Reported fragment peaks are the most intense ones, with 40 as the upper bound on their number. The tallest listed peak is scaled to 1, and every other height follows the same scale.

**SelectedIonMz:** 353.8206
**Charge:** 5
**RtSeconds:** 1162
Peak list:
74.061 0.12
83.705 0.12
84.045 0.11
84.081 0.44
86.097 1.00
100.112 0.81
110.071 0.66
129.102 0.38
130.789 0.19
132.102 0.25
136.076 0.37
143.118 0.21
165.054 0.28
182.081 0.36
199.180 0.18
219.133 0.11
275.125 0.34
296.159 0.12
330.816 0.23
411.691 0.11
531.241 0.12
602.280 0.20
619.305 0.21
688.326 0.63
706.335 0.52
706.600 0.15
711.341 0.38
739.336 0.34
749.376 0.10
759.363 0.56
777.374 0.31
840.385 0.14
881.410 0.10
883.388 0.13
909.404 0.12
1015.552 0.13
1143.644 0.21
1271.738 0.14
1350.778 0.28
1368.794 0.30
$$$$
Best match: AVLLPKKTESHKAKSK
Match probability: 0.90
PTMs: none
Calculated mass: 1764.0622 Da
Mass error: +2.5 ppm
Share of listed intensity explained: 35%
Cleavages seen: 5 of 15
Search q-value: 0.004
Source protein: Histone H2A type 2-C (H2AC20, Q16777)
Organism: Homo sapiens
Fragment matches: 74.06 is y1++; 84.05 is imm. E-H2O; 84.08 is imm. K-NH3; 86.10 is imm. L/I; 110.07 is imm. H; 129.10 is y1-H2O; 143.12 is a2; 1015.55 is y9; 1143.64 is y10; 1271.74 is y11; 1350.78 is y12-H2O; 1368.79 is y12
Likely co-fragmented peptide: HHQQAHTSL [z=3] - 132.10 is y1; 219.13 is y2; 275.13 is b2; 531.24 is b4; 602.28 is b5; 739.34 is b6; 840.39 is b7

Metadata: The sample derives from Homo sapiens. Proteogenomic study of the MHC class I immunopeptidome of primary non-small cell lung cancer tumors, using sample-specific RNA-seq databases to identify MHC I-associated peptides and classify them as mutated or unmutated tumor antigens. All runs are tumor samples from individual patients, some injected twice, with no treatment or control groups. Experimental condition: material: lung tumor tissue; clinical group: non-small cell lung carcinoma; extract: MHC class I immunoprecipitation (W6/32), eluted peptides. Digestion enzyme: none used. The instrument used was orbitrap.